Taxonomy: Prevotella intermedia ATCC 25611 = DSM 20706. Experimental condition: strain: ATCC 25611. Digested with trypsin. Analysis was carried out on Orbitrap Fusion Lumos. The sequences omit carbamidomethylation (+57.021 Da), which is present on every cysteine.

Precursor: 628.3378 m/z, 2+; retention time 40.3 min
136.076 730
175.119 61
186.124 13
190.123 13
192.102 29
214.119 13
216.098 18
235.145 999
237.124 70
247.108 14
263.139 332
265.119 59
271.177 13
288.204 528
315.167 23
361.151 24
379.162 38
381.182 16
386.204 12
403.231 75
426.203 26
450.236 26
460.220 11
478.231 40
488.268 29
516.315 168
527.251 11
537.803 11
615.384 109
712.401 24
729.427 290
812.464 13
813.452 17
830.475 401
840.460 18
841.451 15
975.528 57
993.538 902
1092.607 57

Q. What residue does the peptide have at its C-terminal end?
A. Arginine, written R.

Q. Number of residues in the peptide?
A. The peptide has 10 residues.

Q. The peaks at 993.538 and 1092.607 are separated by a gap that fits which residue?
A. That is a gap of 99.069, so it matches valine (V) (residue mass 99.068).

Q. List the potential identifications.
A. YVYTNVIDLR
Match confidence: 0.99
Other possibilities: none close

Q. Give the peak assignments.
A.
m/z 175.119: y1
m/z 288.204: y2
m/z 403.231: y3
m/z 516.315: y4
m/z 615.384: y5
m/z 729.427: y6
m/z 830.475: y7
m/z 993.538: y8
m/z 1092.607: y9
m/z 263.139: b2
m/z 426.203: b3
m/z 527.251: b4
m/z 271.177: y2-NH3
m/z 386.204: y3-NH3
m/z 712.401: y6-NH3
m/z 812.464: y7-H2O
m/z 813.452: y7-NH3
m/z 975.528: y8-H2O
m/z 488.268: y8-H2O++
m/z 537.803: y9-H2O++
m/z 235.145: a2
m/z 186.124: int(NV-CO)
m/z 214.119: int(NV)
m/z 216.098: int(TN)
m/z 237.124: int(YT-CO)
m/z 247.108: int(YT-H2O)
m/z 265.119: int(YT)
m/z 315.167: int(TNV)
m/z 361.151: int(YTN-H2O)
m/z 379.162: int(YTN)
m/z 478.231: int(VYTN)
m/z 136.076: imm Y

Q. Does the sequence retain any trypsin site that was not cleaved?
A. Missed sites: 0.

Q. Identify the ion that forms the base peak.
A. m/z 235.145 is identified as a2, representing the first 2 residues (YV), charge 1+, minus CO.

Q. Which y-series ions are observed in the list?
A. y1, y2, y3, y4, y5, y6, y7, y8 and y9.

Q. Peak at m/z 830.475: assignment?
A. Ion y7 is the peak at m/z 830.475: the last 7 residues (TNVIDLR), charge 1+.